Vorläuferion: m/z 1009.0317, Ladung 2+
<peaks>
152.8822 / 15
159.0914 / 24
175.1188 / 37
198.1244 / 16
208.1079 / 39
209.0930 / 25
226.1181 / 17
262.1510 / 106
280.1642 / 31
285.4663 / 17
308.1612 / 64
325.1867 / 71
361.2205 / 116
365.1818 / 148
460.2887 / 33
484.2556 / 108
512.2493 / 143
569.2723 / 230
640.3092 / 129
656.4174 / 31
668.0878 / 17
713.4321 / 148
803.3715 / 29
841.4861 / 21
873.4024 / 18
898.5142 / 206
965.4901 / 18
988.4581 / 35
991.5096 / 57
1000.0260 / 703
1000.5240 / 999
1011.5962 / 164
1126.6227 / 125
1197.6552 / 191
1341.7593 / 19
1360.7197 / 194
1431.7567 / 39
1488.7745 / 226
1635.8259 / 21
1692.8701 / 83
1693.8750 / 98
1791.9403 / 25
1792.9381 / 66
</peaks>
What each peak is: 175.1188 y1+ +R, 262.1510 y2+ +S, 361.2205 y3+ +V, 460.2887 y4+ +V, 656.4174 y6+ +PV, 713.4321 y7+ +G, 841.4861 y8+ +Q, 898.5142 y9+ +G, 1011.5962 y10+ +L, 1126.6227 y11+ +D, 1197.6552 y12+ +A, 1360.7197 y13+ +Y, 1431.7567 y14+ +A, 1488.7745 y15+ +G, 1692.8701 y17+ +GF, 1791.9403 y18+ +V, 226.1181 b2+ +QP, 325.1867 b3+ +V, 208.1079 b2-H2O+, 209.0930 b2-NH3+, 308.1612 b3-NH3+, 365.1818 b4-NH3+, 512.2493 b5-NH3+, 569.2723 b6-NH3+, 640.3092 b7-NH3+, 803.3715 b8-NH3+, 988.4581 b10-H2O+, 198.1244 a2+, 1000.0260 precursor-H2O++, 1000.5240 precursor-NH3++, 1693.8750 y17+ iso1
Candidate sequences:
1. QPVGFGAYADLGQGPVVVSR	99%
Molecular formula: C91H141N25O27
Intensity explained: 92%
Bonds covered: 16 of 19
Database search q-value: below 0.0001
Protein: Aminodeoxychorismate synthase, subunit I (Pden_4435, A1BAF5)
Residues: 166-185
Taxon: Paracoccus denitrificans
Neutral mass: 2016.049 Da

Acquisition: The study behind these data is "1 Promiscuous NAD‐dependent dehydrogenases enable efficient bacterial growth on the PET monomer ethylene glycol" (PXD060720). In terms of species, the sample is from Paracoccus denitrificans SD1. The sample: material: cells. Peptides were generated by digestion with trypsin. MS instrument: Orbitrap Exploris 480 | fragmentation: HCD.